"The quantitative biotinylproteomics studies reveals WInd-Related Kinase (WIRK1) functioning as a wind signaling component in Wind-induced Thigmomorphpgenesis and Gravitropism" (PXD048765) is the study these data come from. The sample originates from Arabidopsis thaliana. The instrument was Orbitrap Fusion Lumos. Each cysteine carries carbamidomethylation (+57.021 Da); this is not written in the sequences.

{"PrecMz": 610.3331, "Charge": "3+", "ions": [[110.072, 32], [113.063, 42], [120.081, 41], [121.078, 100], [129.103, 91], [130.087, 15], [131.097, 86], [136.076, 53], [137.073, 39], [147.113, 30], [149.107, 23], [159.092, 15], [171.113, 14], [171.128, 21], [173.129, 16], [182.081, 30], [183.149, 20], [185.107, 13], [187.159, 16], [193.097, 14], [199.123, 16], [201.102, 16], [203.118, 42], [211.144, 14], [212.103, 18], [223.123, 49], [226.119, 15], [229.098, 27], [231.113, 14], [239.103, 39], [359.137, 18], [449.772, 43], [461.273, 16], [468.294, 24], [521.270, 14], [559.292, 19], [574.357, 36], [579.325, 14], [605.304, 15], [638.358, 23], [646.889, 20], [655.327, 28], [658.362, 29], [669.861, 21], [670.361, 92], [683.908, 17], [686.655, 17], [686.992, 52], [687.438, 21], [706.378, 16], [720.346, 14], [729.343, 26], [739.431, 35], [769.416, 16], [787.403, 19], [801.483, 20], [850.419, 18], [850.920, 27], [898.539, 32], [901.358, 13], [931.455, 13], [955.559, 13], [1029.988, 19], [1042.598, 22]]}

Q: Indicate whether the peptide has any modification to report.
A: Yes. Mods: oxidation on M2.

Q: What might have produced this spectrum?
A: KM(+15.99)PVSVESGPNILNSLK
P(correct): 0.99
Close rivals: -

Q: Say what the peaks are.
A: [(129.103, "y(1)-H2O"), (130.087, "y(1)-NH3"), (147.113, "y(1)"), (449.772, "y(8)^2"), (461.273, "y(4)"), (559.292, "b(5)"), (574.357, "y(5)"), (658.362, "b(6)"), (670.361, "y(13)-H2O^2"), (687.438, "y(6)"), (787.403, "b(7)"), (801.483, "y(7)"), (898.539, "y(8)"), (931.455, "b(9)"), (955.559, "y(9)"), (1042.598, "y(10)")]

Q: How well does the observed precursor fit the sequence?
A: We calculate m/z 610.3328, so the error is +0.6 ppm.

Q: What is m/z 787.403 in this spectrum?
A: You are looking at b(7) at m/z 787.403, which corresponds to the first 7 residues (KMPVSVE), charge 1+.